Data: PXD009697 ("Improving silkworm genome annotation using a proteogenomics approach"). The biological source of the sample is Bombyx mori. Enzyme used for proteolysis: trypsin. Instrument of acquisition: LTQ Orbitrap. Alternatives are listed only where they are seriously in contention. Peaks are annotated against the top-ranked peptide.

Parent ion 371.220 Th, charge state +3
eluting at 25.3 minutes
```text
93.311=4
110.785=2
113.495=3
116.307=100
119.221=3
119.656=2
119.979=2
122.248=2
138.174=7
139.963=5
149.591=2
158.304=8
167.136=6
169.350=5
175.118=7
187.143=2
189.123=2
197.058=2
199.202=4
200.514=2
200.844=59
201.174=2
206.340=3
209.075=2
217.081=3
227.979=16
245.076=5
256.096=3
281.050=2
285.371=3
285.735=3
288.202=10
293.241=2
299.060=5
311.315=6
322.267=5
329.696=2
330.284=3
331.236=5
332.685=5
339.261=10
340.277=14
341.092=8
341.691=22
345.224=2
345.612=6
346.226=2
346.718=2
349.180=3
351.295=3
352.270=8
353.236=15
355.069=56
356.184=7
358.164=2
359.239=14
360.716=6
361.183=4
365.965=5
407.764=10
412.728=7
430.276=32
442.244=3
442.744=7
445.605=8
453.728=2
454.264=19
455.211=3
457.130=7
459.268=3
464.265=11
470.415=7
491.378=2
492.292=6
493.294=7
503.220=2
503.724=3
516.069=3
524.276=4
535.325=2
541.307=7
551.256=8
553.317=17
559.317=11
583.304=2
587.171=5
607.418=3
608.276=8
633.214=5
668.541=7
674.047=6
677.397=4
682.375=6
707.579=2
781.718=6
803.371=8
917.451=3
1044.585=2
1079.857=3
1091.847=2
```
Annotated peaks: 175.118 y1, 288.202 y2, 359.239 y3, 430.276 y4, 559.317 y5, 329.696 y6(2+), 442.744 y8(2+), 454.264 b4, 682.375 b6, 341.691 b6(2+), 412.728 b8(2+), 541.307 y5-H2O, 535.325 b5-H2O, 332.685 b6-H2O(2+)
Peptide call: KVPEVEAALR, probability 0.99
Elemental formula: C49H86N14O15
Monoisotopic mass: 1110.6397 Da
Explained intensity: 20%
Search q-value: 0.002
Source protein: 27 kDa glycoprotein (Q8T113)
Order not shown by the fragments: K1-V2, P3-E4